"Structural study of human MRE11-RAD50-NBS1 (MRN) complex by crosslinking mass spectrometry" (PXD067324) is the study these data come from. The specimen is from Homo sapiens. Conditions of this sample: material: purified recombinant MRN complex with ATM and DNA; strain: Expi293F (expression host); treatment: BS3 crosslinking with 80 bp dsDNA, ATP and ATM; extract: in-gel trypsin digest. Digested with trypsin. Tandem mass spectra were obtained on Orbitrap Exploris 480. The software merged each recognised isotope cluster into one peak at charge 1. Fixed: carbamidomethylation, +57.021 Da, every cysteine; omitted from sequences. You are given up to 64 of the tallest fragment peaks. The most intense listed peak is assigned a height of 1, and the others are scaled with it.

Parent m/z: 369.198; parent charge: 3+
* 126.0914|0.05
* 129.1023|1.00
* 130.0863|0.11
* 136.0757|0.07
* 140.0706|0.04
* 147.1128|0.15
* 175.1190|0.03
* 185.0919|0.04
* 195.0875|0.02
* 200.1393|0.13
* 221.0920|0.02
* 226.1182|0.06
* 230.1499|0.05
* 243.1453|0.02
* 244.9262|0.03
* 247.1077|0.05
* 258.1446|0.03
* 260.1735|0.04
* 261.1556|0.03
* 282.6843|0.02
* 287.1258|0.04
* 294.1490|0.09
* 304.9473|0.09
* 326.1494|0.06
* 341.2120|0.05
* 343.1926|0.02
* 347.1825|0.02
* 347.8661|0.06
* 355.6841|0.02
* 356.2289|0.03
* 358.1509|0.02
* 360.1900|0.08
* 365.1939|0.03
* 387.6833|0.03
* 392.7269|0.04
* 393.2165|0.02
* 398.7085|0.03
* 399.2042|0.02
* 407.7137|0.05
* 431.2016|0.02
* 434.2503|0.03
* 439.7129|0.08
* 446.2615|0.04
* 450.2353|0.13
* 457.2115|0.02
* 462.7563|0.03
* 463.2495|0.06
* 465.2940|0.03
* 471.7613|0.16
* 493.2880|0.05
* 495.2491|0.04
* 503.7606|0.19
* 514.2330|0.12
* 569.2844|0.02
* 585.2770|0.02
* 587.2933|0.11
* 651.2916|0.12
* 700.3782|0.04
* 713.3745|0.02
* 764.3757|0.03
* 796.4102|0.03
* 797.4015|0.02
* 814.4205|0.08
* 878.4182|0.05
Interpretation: VKNIHGYM[Oxidation]K (0.99)
PTMs: oxidation on M8
Elemental formula: C49H80N14O13S
Calculated mass: 1104.5750 Da
Cleavages seen: 8 of 8
Protein match: DNA repair protein RAD50 (RAD50, Q92878)
Position in protein: 951-959
Protein's organism: Homo sapiens
Peaks accounted for:
129.1023 y1-18
503.7606 y8(2+)
471.7613 y8-64(2+)
147.1128 y1
450.2353 y4-64
651.2916 y5
514.2330 y4
130.0863 y1-17
587.2933 y5-64
294.1490 y2
814.4205 y7-64
439.7129 y7(2+)
136.0757 imm(Y)
326.1494 y5(2+)
347.8661 parent-64(3+)
230.1499 y2-64
878.4182 y7
407.7137 y7-64(2+)
493.2880 internal KNIH
495.2491 y8-17(2+)
700.3782 y6-64
764.3757 y6
365.1939 internal NIH
356.2289 internal KNI
457.2115 y3
358.1509 internal HGY
431.2016 y7-17(2+)
393.2165 y3-64